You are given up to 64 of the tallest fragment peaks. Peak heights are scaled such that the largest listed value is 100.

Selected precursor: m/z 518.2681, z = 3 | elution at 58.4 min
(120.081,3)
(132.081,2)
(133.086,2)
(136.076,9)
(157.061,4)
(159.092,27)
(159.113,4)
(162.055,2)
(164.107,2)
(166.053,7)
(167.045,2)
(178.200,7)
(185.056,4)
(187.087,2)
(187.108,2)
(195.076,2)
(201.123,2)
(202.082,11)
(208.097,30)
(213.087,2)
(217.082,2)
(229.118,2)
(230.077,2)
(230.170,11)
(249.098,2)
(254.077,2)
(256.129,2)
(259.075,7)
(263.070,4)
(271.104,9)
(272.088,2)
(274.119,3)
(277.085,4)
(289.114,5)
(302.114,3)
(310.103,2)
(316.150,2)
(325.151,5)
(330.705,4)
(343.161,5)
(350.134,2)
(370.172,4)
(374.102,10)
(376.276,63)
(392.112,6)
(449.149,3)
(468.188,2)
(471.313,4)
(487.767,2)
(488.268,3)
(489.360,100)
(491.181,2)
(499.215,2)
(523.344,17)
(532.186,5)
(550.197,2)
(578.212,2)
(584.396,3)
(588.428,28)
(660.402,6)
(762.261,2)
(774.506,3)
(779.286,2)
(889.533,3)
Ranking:
  SNSVEM(ox)DWVLK(tmt), probability 99%
Modifications: oxidation on M6 and a TMT 6/10/11-plex tag on K11
Chemical formula: C65[13C]4H110N15[15N]O22S
Theoretical neutral mass: 1551.7806 Da
Protein: Heterogeneous nuclear ribonucleoprotein H2 (Hnrnph2, P70333)
Species: Mus musculus
Neutral mass: 1551.782 Da
Order not shown by the fragments: S1-N2, V4-M6
Annotation:
159.09,imm W
159.11,internal-SV-CO
185.06,b(2)-NH3
187.11,internal-SV
201.12,internal-VE-CO
202.08,b(2)
229.12,internal-VE
230.17,whole tag
259.08,internal-EM(ox)-H2O
263.07,internal-M(ox)D
271.10,b(3)-H2O
272.09,b(3)-NH3
274.12,internal-DW-CO
277.09,internal-EM(ox)
289.11,b(3)
302.11,internal-DW
316.15,internal-SVE
370.17,b(4)-H2O
374.10,internal-EM(ox)D-H2O
376.28,y(1)
392.11,internal-EM(ox)D
449.15,internal-M(ox)DW
489.36,y(2)
491.18,internal-VEM(ox)D
499.22,b(5)-H2O
588.43,y(3)
762.26,b(7)-NH3
774.51,y(4)
779.29,b(7)
889.53,y(5)

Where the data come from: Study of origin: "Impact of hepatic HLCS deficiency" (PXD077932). The sample was obtained from Mus musculus. Sample conditions: run type: fraction series; material: liver; genotype: Hlcs floxed; time: 24 h fasted; tmt mix: eGFP-injected control and iCre-injected Hlcs liver knockout; fraction: 19. The enzyme used for digestion was trypsin. Spectra from Orbitrap Fusion Lumos, fragmentation method HCD.